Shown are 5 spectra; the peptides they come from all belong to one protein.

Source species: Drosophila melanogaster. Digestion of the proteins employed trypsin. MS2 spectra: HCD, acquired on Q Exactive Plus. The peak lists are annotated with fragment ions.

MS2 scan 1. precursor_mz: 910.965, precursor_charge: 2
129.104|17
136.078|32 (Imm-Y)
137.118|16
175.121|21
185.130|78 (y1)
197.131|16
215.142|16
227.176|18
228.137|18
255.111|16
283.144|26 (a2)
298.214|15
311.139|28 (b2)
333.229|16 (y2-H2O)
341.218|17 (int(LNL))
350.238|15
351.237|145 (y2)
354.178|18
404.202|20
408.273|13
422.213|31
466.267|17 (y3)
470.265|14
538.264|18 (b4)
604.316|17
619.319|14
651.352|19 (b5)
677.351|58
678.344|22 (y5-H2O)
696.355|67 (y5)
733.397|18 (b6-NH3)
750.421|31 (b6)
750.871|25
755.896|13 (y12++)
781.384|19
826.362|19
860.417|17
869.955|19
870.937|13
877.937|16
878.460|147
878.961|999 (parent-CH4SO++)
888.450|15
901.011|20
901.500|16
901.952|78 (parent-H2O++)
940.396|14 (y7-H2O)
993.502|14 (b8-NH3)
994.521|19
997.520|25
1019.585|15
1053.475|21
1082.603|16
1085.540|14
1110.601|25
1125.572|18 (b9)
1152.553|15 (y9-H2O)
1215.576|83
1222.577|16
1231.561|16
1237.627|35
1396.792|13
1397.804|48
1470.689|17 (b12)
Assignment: YFLNLVLM[+15.9949]DTEDR[+10.0083]R[+10.0083] (near certain, 99%)

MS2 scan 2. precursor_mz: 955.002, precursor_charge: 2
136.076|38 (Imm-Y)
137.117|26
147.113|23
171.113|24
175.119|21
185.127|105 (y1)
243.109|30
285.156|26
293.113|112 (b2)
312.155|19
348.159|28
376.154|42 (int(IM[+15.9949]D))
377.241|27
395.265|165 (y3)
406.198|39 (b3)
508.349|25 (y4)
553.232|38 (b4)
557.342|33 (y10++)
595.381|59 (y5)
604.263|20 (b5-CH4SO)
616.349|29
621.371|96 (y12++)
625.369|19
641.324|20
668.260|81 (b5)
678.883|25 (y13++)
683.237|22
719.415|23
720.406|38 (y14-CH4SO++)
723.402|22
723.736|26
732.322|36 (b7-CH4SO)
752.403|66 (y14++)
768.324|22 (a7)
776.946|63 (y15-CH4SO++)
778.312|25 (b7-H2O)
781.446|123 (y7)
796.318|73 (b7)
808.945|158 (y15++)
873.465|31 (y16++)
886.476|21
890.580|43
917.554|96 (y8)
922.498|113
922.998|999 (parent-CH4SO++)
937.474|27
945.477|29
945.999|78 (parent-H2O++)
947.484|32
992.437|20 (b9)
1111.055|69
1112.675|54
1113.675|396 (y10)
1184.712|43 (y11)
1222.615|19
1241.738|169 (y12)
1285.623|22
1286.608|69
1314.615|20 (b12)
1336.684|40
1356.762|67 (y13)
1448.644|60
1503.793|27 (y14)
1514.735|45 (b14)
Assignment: YEIM[+15.9949]DGAPVK[+8.0142]GESIPIR[+10.0083] (near certain, 99%)

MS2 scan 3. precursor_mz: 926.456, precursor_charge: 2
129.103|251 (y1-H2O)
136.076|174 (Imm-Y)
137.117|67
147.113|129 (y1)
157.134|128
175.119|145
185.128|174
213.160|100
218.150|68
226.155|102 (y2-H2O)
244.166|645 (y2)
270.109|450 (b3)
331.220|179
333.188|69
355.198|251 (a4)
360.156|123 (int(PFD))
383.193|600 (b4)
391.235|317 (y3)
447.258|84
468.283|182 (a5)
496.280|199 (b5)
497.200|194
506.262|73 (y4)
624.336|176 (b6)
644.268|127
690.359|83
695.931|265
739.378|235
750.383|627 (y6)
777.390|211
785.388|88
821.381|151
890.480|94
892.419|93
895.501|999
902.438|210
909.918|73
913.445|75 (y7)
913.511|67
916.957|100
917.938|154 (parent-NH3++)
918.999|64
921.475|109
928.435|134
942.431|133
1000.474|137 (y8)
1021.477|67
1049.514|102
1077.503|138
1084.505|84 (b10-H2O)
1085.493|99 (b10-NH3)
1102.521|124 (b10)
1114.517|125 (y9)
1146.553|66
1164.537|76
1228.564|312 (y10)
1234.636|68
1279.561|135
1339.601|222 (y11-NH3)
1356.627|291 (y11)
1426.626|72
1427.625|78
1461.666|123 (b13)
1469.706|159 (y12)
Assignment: PGDLIQNNSYPFDFPK (near certain, 99%)

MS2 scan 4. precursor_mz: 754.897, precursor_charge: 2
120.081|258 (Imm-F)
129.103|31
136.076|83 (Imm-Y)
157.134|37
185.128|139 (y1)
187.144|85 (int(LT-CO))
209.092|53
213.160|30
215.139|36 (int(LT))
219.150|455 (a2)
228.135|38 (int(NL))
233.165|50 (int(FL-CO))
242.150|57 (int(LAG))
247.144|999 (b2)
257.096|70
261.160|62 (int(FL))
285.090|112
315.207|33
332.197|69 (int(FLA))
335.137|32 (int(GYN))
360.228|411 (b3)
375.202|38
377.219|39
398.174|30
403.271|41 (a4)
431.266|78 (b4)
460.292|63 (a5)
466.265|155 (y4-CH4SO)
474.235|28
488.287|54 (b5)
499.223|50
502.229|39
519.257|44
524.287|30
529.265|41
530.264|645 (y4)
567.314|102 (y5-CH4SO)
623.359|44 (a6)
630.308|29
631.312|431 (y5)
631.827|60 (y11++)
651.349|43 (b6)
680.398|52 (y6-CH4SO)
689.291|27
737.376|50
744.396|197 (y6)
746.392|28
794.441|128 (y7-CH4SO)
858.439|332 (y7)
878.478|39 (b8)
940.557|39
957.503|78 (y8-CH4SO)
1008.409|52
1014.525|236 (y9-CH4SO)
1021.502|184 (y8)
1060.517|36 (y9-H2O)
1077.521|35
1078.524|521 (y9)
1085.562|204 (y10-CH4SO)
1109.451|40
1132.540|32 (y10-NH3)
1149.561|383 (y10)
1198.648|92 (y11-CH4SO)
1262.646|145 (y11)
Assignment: VFLAGYNLTPTM[+15.9949]R[+10.0083] (near certain, 99%)

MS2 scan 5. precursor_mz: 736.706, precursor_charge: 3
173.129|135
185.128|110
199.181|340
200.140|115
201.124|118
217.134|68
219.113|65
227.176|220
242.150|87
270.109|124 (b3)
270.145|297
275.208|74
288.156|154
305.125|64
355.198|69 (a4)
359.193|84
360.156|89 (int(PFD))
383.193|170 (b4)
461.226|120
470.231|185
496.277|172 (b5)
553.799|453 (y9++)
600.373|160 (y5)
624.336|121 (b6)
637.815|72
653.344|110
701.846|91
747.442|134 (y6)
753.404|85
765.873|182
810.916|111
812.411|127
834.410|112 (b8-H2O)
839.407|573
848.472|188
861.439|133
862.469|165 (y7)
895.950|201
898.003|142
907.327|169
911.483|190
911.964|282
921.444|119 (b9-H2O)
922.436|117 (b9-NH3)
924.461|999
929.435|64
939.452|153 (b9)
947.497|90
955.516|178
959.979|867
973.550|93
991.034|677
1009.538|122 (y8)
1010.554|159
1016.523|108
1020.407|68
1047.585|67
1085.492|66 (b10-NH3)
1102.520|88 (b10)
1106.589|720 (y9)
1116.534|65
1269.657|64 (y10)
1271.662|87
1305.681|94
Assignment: PGDLIQNNSYPFDFPKVEK (near certain, 99%)

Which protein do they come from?
Vacuolar protein sorting-associated protein 26 (Vps26, Q9W552).

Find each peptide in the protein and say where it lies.
PGDLIQNNSYPFDFPK (95-110), PGDLIQNNSYPFDFPKVEK (95-113), YEIMDGAPVKGESIPIR (230-246), VFLAGYNLTPTMR (247-259), YFLNLVLMDTEDRR (269-282).

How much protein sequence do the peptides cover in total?
Sequence coverage is 13% (63 of 478 residues).